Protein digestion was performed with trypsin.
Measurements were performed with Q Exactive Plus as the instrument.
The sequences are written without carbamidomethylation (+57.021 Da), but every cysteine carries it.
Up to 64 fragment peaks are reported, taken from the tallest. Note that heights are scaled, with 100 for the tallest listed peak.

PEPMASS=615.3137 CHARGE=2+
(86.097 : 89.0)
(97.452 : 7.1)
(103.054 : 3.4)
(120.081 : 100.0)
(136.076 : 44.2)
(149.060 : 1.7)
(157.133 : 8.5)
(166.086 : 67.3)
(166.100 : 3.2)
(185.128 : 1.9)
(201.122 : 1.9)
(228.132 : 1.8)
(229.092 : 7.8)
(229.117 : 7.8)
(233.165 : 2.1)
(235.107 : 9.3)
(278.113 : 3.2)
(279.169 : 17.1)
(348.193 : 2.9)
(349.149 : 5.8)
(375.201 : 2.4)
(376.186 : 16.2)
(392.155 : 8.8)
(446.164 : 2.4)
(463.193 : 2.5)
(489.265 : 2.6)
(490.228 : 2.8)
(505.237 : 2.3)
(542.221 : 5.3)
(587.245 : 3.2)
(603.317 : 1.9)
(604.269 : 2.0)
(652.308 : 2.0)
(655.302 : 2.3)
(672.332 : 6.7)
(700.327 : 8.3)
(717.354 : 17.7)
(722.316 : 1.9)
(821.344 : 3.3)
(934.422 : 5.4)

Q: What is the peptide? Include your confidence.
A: IDFLNNYALF
Assignment confidence: 99%

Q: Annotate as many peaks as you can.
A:
m/z 166.086: y1
m/z 279.169: y2
m/z 229.117: b2
m/z 376.186: b3
m/z 489.265: b4
m/z 603.317: b5
m/z 717.354: b6
m/z 700.327: b6-NH3
m/z 934.422: b8-NH3
m/z 201.122: a2
m/z 348.193: a3
m/z 157.133: internal AL-CO
m/z 185.128: internal AL
m/z 228.132: internal LN
m/z 229.092: internal NN
m/z 235.107: internal YA
m/z 278.113: internal NY
m/z 349.149: internal NYA
m/z 375.201: internal FLN
m/z 392.155: internal NNY
m/z 463.193: internal NNYA
m/z 490.228: internal DFLN
m/z 505.237: internal LNNY
m/z 86.097: imm L/I
m/z 120.081: imm F
m/z 136.076: imm Y